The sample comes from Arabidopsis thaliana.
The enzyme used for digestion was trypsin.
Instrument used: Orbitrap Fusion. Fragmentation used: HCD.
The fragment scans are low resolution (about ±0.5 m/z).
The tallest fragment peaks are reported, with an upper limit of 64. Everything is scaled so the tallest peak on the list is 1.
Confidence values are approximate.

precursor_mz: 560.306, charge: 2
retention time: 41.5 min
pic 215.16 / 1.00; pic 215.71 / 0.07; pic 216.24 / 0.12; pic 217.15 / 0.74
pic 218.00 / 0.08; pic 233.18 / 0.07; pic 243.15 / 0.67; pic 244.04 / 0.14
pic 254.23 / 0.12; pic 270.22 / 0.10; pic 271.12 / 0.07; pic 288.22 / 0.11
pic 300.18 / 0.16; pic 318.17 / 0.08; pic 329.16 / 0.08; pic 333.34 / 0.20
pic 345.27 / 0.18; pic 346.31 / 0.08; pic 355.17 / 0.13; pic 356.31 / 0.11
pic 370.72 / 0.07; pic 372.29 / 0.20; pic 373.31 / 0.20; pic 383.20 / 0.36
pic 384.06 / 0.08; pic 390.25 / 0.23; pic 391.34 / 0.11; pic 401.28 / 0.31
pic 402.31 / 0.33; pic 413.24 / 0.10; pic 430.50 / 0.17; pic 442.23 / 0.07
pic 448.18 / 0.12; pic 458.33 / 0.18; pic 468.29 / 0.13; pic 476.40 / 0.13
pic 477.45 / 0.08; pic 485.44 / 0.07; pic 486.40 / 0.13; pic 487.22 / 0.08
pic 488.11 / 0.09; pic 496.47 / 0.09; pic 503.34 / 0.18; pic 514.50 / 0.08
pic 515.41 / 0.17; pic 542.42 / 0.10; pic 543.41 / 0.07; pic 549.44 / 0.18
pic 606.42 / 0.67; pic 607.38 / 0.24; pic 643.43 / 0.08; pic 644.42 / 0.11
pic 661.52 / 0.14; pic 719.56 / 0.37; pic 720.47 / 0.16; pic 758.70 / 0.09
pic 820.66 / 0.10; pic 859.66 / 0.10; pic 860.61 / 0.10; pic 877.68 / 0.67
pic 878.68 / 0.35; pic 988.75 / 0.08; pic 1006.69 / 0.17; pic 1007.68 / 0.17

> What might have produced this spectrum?
LEGTIGFGKPT
Confidence: 99%

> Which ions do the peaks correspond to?
a_2 at 215.16 | y_2 at 217.15 | b_2 at 243.15 | b_3 at 300.18 | y_3 at 345.27 | a_4 at 373.31 | b_4-H2O at 383.20 | b_4-H2O isotope at 384.06 | b_4 at 401.28 | y_4 at 402.31 | a_5 at 486.40 | b_5 at 514.50 | y_5 at 549.44 | y_6 at 606.42 | y_6 isotope at 607.38 | y_7 at 719.56 | y_7 isotope at 720.47 | y_8 at 820.66 | y_9 at 877.68 | y_9 isotope at 878.68 | y_10 at 1006.69

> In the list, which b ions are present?
b2, b3, b4 and b5.

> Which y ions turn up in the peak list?
y2, y3, y4, y5, y6, y7, y8, y9 and y10.

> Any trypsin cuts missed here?
Count: 0.